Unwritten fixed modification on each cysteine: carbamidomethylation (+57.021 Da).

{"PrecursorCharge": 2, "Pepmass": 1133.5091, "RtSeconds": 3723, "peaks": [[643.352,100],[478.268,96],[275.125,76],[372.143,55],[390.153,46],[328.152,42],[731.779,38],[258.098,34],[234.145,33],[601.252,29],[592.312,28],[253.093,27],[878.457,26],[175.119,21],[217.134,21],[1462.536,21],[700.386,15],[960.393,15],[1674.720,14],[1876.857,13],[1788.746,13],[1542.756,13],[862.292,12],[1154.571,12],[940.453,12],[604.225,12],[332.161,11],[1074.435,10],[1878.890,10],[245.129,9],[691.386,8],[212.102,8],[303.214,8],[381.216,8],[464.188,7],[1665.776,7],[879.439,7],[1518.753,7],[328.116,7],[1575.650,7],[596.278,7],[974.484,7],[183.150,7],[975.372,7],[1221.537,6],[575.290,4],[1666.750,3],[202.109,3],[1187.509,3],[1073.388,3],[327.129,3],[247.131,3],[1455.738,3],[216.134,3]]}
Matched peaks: 234.145 is y2, 381.216 is y3, 478.268 is y4, 592.312 is y5, 691.386 is y6, 1665.776 is y14, 1876.857 is y16, 275.125 is b2, 390.153 is b3, 601.252 is b5, 960.393 is b8, 1462.536 is b12, 731.779 is b12^2+, 1575.650 is b13, 1674.720 is b14, 1788.746 is b15, 216.134 is y2-H2O, 575.290 is y5-NH3, 372.143 is b3-H2O, 247.131 is a2, 212.102 is int PN, 217.134 is int PF-CO, 245.129 is int PF, 253.093 is int HD, 327.129 is int DPN, 332.161 is int PFS, 464.188 is int HDPN, 604.225 is int PFDED
Peptide call: HHDPNPFDEDEEIVNPFSK
Confidence: 0.99
Calculated monoisotopic mass: 2264.9974 Da | Error: +2.7 ppm | Matched intensity: 61% | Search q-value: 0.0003

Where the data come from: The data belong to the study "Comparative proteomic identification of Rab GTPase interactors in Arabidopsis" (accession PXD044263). The sample originates from Arabidopsis thaliana. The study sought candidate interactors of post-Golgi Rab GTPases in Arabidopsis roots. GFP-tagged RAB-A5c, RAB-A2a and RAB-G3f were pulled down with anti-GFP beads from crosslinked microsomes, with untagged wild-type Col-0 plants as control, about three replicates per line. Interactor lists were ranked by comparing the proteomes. Recorded for this sample: strain: Col-0; material: roots; treatment: naphthyl acetic acid; dose: 5 µM; time: 3 days after treatment (17 days growth); medium: 0.3x Murashige and Skoog, 1% sucrose, liquid; extract: anti-GFP co-immunoprecipitation of crosslinked microsomes. Protein digestion was performed with trypsin. Recorded on Q Exactive.